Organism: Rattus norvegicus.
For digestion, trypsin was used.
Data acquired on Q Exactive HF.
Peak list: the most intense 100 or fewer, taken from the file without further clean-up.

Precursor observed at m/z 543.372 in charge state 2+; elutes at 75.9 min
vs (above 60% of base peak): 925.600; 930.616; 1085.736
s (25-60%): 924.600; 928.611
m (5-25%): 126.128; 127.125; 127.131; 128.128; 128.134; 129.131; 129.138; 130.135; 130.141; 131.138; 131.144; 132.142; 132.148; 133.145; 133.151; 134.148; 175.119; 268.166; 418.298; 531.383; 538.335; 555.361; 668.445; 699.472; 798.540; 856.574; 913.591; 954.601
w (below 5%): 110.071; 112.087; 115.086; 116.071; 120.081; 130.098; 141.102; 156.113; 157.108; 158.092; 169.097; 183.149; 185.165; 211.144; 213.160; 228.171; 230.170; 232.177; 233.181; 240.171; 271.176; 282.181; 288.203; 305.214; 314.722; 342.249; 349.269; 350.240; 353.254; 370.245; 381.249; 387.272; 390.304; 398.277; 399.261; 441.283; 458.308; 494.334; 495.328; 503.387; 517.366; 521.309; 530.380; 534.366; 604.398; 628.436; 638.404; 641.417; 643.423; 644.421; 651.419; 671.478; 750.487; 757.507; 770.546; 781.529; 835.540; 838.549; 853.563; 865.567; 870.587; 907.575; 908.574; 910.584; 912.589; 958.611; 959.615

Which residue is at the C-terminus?
Arginine (R)

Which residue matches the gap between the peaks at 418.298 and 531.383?
Taking the difference yields 113.085, in agreement with leucine or isoleucine (L/I), residue mass 113.084.

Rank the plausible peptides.
(+304.21)-LLPAVLR, 0.95; else (+304.21)-ILPAVLR, 0.05
The I/L forms fit the peaks equally well.

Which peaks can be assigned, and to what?
Imm-R-NH3 112.087 | reporter 126.128 | reporter 127.125 | reporter 127.131 | reporter 128.128 | reporter 128.134 | reporter 129.131 | reporter 129.138 | reporter 130.135 | reporter 130.141 | reporter 131.138 | reporter 131.144 | reporter 132.142 | reporter 132.148 | reporter 133.145 | reporter 133.151 | reporter 134.148 | y1-H2O 157.108 | y1-NH3 158.092 | y1 175.119 | int. PAV 268.166 | y2-NH3 271.176 | int. LPA 282.181 | y2 288.203 | cleaved tag 305.214 | y3-NH3 370.245 | int. LPAV 381.249 | y3 387.272 | a1 390.304 | b1 418.298 | y4-NH3 441.283 | y4 458.308 | a2 503.387 | b2 531.383 | parent-H2O²⁺ 534.366 | y5-NH3 538.335 | y5 555.361 | b3 628.436 | y6-NH3 651.419 | y6 668.445 | a4 671.478 | b4 699.472 | a5 770.546 | b5 798.540 | parent 1085.736